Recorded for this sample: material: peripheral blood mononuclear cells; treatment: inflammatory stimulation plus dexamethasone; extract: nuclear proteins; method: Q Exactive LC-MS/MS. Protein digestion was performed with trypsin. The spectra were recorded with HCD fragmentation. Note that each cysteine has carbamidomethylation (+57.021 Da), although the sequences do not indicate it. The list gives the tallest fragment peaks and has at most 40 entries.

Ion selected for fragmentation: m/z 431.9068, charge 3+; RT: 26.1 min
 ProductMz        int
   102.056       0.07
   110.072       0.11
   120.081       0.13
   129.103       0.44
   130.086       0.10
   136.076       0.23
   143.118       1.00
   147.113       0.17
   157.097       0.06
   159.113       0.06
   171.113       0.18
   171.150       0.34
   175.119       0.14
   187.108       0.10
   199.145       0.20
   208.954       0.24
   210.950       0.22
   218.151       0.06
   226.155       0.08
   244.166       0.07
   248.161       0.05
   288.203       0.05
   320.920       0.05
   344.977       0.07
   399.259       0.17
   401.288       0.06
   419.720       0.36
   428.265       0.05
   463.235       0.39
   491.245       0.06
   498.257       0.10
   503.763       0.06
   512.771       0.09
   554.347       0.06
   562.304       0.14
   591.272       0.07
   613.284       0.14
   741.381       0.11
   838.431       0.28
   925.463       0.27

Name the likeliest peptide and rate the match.
* GLVVSPKDYSTK	99%

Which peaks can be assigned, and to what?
{"y1": 147.11, "y2": 248.16, "y4": 498.26, "y5": 613.28, "y6": 741.38, "y7": 838.43, "y7++": 419.72, "y8": 925.46, "y8++": 463.24, "y9++": 512.77, "y10++": 562.30, "b2": 171.11, "y1-H2O": 129.10, "y1-NH3": 130.09, "y9-H2O++": 503.76, "a2": 143.12, "int. VS-CO": 159.11, "int. VV-CO": 171.15, "int. VS": 187.11, "int. VV": 199.15, "int. PK": 226.16, "int. LVVS": 399.26, "imm(Y)": 136.08}

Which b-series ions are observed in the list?
b2.

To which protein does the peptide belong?
Thioredoxin-like protein 4A (TXNL4A, P83876), residues 128 to 139.

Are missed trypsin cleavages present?
Cleavage was missed after K7, for a total of 1.